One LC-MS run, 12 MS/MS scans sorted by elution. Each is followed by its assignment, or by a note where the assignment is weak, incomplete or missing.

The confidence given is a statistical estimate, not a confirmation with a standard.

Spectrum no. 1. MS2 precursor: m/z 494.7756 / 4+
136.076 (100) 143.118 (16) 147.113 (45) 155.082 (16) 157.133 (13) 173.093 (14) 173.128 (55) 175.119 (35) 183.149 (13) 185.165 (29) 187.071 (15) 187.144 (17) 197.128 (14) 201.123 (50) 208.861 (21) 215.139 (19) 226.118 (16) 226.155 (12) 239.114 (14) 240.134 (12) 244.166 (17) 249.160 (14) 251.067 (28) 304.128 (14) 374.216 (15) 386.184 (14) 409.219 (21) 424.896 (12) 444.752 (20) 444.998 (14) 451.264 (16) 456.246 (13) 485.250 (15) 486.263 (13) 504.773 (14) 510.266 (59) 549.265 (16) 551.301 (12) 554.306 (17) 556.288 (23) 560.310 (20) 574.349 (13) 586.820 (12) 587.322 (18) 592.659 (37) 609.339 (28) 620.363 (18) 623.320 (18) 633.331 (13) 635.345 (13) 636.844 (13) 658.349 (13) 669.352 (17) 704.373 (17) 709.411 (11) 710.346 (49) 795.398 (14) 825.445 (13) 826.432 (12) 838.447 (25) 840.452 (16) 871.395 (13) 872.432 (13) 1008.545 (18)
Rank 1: VTPGSKADLVGIKSGDYIR
P(correct): 95%
Precursor error: -0.3 ppm | Observed mass: 1975.073 Da
Marked peaks: 136.08 -> Imm-Y; 173.13 -> a2; 175.12 -> y1; 201.12 -> b2; 451.26 -> y3; 504.77 -> y9(2+); 549.27 -> y4-NH3; 554.31 -> y10(2+); 560.31 -> y16(3+); 592.66 -> y17(3+); 623.32 -> y5; 710.35 -> y6; 838.45 -> y7; 1008.55 -> y9

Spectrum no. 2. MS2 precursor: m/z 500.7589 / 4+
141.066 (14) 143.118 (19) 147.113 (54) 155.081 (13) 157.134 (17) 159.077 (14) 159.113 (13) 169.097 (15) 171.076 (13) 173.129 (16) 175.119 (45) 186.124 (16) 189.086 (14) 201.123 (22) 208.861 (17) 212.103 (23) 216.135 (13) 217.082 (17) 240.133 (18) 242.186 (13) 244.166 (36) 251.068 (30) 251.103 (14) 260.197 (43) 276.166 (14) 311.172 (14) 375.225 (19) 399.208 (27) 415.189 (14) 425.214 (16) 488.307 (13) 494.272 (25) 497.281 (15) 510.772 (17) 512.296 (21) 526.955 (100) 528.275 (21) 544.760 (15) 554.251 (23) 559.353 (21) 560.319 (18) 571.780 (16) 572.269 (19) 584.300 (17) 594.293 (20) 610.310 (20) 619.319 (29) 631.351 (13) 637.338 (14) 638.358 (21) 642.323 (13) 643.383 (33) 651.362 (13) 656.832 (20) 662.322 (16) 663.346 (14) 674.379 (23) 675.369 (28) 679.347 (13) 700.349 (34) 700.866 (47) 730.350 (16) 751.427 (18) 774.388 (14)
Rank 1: EAKNEPASKEELDALDLK
P(correct): 90%
Precursor error: -2.2 ppm | Observed mass: 1999.006 Da
Marked peaks: 147.11 -> y1; 242.19 -> y2-H2O; 260.20 -> y2; 311.17 -> b3-H2O; 375.23 -> y3; 425.21 -> b4-H2O; 488.31 -> y4; 554.25 -> b5-H2O; 559.35 -> y5; 572.27 -> b5; 674.38 -> y6

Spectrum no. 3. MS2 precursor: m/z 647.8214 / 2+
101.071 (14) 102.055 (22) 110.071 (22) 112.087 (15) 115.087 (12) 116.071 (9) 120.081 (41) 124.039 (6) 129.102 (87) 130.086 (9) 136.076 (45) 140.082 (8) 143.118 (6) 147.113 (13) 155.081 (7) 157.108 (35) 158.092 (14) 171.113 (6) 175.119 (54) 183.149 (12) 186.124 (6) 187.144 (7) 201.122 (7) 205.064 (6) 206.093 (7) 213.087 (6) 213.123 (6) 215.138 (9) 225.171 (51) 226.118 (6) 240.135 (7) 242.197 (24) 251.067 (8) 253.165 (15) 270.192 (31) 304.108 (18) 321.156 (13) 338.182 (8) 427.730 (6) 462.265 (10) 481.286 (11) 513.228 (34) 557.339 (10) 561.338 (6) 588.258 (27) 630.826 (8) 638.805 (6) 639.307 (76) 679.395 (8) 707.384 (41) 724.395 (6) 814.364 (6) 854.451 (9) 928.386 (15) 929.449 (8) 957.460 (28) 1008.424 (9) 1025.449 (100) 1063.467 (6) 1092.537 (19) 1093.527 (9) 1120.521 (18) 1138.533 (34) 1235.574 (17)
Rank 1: RIPGGPEFCYR
P(correct): 90%
Observed mass: 1293.628 Da
Marked peaks: 102.06 -> Imm-E; 112.09 -> Imm-R-NH3; 120.08 -> Imm-F; 136.08 -> Imm-Y; 155.08 -> int. PG; 157.11 -> y1-H2O; 158.09 -> y1-NH3; 175.12 -> y1; 242.20 -> a2; 253.17 -> b2-NH3; 270.19 -> b2; 321.16 -> y2-NH3; 338.18 -> y2; 427.73 -> b8(2+); 481.29 -> b5; 513.23 -> y9(2+); 588.26 -> y4; 639.31 -> parent-NH3(2+); 707.38 -> b7; 854.45 -> b8; 957.46 -> b9; 1008.42 -> y9-NH3; 1025.45 -> y9; 1120.52 -> b10; 1138.53 -> y10

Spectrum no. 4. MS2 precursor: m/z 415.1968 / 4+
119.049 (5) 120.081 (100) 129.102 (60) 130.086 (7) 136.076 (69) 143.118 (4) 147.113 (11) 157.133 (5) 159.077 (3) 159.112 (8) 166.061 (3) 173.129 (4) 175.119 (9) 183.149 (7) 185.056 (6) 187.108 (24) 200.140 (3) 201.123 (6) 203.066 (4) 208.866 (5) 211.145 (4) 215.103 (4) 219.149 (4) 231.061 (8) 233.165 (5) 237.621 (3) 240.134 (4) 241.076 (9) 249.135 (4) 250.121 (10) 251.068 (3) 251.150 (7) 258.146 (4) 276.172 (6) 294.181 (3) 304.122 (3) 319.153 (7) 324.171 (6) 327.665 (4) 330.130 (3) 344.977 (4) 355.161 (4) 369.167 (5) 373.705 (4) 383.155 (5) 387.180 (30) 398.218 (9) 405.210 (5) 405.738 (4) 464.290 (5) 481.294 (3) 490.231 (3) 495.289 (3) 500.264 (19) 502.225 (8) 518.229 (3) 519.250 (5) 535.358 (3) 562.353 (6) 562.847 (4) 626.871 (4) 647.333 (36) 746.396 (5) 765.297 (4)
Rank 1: FKENYDDVFIHCK
P(correct): 90%
Observed mass: 1656.758 Da
Marked peaks: 120.08 -> Imm-F; 129.10 -> y1-H2O; 130.09 -> y1-NH3; 136.08 -> Imm-Y; 147.11 -> y1; 187.11 -> int. DV-CO; 203.07 -> int. DD-CO; 215.10 -> int. DV; 231.06 -> int. DD; 240.13 -> int. KE-H2O; 241.08 -> int. HC; 250.12 -> y2; 251.15 -> int. IH; 258.15 -> int. KE; 276.17 -> b2; 324.17 -> y5(2+); 330.13 -> int. DDV; 369.17 -> y3-H2O; 373.71 -> y6(2+); 387.18 -> y3; 398.22 -> int. FIH; 405.21 -> b3; 500.26 -> y4; 502.23 -> b4-NH3; 519.25 -> b4; 647.33 -> y5; 746.40 -> y6

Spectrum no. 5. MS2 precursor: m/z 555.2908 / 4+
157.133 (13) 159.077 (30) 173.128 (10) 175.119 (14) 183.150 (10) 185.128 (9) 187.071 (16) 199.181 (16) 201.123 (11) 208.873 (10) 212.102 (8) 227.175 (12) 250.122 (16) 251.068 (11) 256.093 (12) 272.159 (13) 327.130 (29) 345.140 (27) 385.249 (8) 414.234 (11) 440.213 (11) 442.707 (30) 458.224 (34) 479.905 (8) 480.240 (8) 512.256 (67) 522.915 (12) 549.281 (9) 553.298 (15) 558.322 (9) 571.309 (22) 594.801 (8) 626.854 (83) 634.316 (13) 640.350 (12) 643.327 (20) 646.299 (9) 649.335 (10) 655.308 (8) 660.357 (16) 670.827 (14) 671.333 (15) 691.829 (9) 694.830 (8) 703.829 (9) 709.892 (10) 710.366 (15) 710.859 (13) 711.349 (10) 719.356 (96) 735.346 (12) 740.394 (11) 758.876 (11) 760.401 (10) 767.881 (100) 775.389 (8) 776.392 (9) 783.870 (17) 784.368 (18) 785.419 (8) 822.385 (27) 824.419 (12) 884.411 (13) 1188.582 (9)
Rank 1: DASAILLPPGEEEQKKYVCK
P(correct): 90%
Observed mass: 2217.134 Da
Marked peaks: 157.13 -> int. AI-CO; 159.08 -> a2; 185.13 -> int. AI; 187.07 -> b2; 199.18 -> int. IL-CO; 227.18 -> int. IL; 250.12 -> y2; 256.09 -> b3-H2O; 272.16 -> int. SAI; 327.13 -> b4-H2O; 345.14 -> b4; 440.21 -> b5-H2O; 458.22 -> b5; 479.91 -> y12(3+); 480.24 -> y12(3+) M+1; 512.26 -> y4; 553.30 -> b6-H2O; 571.31 -> b6; 640.35 -> y5; 670.83 -> y11(2+); 671.33 -> y11(2+) M+1; 719.36 -> y12(2+); 758.88 -> y13-H2O(2+); 767.88 -> y13(2+); 824.42 -> y14(2+)

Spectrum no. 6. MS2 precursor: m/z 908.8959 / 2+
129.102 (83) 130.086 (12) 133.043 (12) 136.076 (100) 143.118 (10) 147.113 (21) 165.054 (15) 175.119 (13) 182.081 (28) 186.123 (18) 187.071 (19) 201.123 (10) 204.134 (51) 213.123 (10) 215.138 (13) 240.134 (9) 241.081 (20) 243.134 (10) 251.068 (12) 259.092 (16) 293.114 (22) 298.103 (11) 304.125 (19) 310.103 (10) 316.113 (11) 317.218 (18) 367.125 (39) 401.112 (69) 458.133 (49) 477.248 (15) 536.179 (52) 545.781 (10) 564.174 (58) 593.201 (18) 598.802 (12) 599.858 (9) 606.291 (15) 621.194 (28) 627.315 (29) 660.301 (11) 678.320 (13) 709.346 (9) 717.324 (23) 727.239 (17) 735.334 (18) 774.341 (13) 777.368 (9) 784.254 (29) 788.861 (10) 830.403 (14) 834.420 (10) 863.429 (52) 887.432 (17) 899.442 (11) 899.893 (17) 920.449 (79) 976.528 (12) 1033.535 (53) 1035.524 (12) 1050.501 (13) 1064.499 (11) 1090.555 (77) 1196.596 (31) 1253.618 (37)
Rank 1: unassigned
Observed mass: 1815.777 Da

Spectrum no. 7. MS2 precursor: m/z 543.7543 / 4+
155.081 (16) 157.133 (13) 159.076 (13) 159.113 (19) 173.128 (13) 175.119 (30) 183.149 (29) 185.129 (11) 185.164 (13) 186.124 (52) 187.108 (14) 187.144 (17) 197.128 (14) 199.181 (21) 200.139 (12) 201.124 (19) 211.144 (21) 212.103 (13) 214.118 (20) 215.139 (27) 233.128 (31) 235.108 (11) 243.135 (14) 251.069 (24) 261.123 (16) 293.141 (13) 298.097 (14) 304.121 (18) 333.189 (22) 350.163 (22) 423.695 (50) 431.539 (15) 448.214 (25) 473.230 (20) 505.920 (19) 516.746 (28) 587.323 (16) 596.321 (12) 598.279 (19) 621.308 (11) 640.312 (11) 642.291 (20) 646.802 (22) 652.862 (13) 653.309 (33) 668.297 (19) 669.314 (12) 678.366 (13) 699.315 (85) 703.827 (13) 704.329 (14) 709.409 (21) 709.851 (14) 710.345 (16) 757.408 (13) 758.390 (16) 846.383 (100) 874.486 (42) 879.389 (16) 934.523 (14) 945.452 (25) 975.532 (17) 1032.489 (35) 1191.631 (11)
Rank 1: none found
Observed mass: 2170.988 Da

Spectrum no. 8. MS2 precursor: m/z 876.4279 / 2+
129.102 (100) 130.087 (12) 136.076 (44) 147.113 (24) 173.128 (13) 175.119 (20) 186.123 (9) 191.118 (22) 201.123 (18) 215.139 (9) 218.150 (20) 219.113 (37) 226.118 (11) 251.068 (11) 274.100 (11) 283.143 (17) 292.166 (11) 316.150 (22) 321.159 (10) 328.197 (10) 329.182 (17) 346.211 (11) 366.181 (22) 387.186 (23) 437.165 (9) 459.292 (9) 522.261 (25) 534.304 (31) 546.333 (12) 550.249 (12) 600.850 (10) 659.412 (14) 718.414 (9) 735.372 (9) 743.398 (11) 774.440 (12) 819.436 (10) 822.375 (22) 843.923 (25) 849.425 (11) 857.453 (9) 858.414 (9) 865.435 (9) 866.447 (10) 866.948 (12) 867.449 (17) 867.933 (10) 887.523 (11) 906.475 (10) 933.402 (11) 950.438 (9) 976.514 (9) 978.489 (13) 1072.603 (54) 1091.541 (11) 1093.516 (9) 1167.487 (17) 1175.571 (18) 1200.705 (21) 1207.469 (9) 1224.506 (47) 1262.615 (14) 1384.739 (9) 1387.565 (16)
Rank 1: KLLACDSDGLSDPYVR
P(correct): 50%
Observed mass: 1750.841 Da
Marked peaks: 136.08 -> Imm-Y; 175.12 -> y1; 534.30 -> y4; 867.93 -> parent-NH3(2+); 906.48 -> y8

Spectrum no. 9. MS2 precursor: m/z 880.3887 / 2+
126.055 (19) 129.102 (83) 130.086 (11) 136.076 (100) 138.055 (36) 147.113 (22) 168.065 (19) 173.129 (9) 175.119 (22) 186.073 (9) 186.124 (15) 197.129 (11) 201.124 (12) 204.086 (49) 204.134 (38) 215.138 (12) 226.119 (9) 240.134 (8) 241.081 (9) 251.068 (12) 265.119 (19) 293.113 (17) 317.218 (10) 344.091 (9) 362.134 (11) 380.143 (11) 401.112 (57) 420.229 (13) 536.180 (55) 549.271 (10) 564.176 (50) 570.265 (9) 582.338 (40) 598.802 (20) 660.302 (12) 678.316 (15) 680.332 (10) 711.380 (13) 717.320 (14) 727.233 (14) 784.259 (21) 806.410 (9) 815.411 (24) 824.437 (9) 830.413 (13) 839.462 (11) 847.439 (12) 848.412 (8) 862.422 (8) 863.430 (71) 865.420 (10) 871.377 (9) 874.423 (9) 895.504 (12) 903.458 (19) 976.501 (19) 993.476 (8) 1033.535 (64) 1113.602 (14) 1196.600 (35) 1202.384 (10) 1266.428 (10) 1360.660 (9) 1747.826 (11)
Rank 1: [-17.0265]-QECGYYGIGKEECLGK
P(correct): 90%
Observed mass: 1758.763 Da
Marked peaks: 129.10 -> y1-H2O; 130.09 -> y1-NH3; 136.08 -> Imm-Y; 147.11 -> y1; 186.12 -> y2-H2O; 204.13 -> y2; 241.08 -> b2; 317.22 -> y3; 344.09 -> b3; 401.11 -> b4; 420.23 -> y4; 536.18 -> a5; 549.27 -> y5; 564.18 -> b5; 598.80 -> y11(2+); 660.30 -> y6-H2O; 678.32 -> y6; 680.33 -> y12(2+); 727.23 -> b6; 784.26 -> b7; 806.41 -> y7; 863.43 -> y8; 871.38 -> parent-H2O(2+); 976.50 -> y9; 1033.54 -> y10; 1196.60 -> y11

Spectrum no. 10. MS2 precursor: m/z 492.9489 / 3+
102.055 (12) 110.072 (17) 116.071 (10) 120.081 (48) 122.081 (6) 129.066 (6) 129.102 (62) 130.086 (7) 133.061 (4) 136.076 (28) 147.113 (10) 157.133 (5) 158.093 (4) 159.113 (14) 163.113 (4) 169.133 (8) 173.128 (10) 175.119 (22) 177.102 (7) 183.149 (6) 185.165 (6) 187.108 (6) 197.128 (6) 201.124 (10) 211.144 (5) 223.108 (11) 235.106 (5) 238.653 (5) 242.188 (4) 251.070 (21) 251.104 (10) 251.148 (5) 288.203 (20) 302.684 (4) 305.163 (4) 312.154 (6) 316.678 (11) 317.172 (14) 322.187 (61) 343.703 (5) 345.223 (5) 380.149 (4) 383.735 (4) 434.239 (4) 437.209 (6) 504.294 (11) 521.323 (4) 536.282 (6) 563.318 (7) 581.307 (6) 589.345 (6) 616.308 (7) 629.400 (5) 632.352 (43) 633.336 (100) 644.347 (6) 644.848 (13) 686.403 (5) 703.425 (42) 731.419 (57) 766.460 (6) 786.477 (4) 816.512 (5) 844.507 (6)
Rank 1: ARYIQVIPVDFR
P(correct): 99%
Precursor error: -0.0 ppm | Observed mass: 1475.825 Da
Marked peaks: 120.08 -> Imm-F; 136.08 -> Imm-Y; 158.09 -> y1-NH3; 169.13 -> int. PV-CO; 175.12 -> y1; 183.15 -> int. IP-CO; 197.13 -> int. PV; 211.14 -> int. IP; 305.16 -> y2-NH3; 312.15 -> int. PVD; 316.68 -> b5(2+); 317.17 -> y5(2+); 322.19 -> y2; 504.29 -> b4; 536.28 -> y4; 616.31 -> y5-NH3; 632.35 -> b5; 633.34 -> y5; 703.43 -> a6; 731.42 -> b6; 816.51 -> a7; 844.51 -> b7

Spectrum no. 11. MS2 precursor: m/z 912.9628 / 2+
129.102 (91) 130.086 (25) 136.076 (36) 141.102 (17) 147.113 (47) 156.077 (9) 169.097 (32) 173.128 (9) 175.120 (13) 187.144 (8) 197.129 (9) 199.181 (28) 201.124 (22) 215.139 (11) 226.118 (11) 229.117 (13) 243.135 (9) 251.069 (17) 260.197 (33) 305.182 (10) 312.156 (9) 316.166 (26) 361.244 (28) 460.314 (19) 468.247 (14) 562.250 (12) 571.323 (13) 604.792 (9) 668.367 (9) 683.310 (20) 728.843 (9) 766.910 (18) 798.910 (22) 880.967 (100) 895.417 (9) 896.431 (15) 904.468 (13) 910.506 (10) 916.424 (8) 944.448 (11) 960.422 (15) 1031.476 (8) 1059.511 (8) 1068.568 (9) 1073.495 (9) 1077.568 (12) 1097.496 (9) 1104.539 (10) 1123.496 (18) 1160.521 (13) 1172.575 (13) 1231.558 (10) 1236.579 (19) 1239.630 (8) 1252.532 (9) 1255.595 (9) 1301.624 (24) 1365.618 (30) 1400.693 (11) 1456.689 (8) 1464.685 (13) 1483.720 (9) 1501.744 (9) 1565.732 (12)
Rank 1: IDIM[+15.9949]CRPDYIEVTLK
P(correct): 90%
Observed mass: 1823.911 Da
Marked peaks: 129.10 -> y1-H2O; 130.09 -> y1-NH3; 136.08 -> Imm-Y; 147.11 -> y1; 201.12 -> a2; 229.12 -> b2; 260.20 -> y2; 361.24 -> y3; 460.31 -> y4; 562.25 -> b9(2+); 683.31 -> b11(2+); 766.91 -> y13-CH4SO(2+); 798.91 -> y13(2+); 880.97 -> parent-CH4SO(2+); 896.43 -> b8-CH4SO; 960.42 -> b8; 1077.57 -> y9; 1123.50 -> b9; 1172.58 -> b10-CH4SO; 1236.58 -> b10; 1301.62 -> b11-CH4SO; 1365.62 -> b11; 1400.69 -> b12-CH4SO; 1464.69 -> b12; 1483.72 -> y12; 1501.74 -> b13-CH4SO; 1565.73 -> b13

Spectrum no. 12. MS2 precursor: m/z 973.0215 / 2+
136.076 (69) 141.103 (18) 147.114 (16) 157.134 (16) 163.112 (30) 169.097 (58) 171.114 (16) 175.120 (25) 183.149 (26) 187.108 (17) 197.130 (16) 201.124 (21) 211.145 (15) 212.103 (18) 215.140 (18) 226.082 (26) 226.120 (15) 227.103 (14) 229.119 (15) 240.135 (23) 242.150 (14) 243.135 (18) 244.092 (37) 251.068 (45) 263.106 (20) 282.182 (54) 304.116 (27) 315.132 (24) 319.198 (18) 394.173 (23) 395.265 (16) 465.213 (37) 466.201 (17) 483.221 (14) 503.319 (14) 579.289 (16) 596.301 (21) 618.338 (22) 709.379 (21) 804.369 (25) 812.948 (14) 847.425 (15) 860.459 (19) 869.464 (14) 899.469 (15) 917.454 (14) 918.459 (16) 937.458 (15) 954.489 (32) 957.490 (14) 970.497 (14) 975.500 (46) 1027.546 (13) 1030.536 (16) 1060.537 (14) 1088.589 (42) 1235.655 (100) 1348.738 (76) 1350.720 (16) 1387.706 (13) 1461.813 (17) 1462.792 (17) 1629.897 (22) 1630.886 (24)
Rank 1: none found
Observed mass: 1944.028 Da

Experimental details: Taxon: Pocillopora acuta. Experimental condition: material: whole larvae (pool of 10); time: planula larva. The digest was prepared with trypsin. MS2 spectra: HCD, acquired on Q Exactive HF.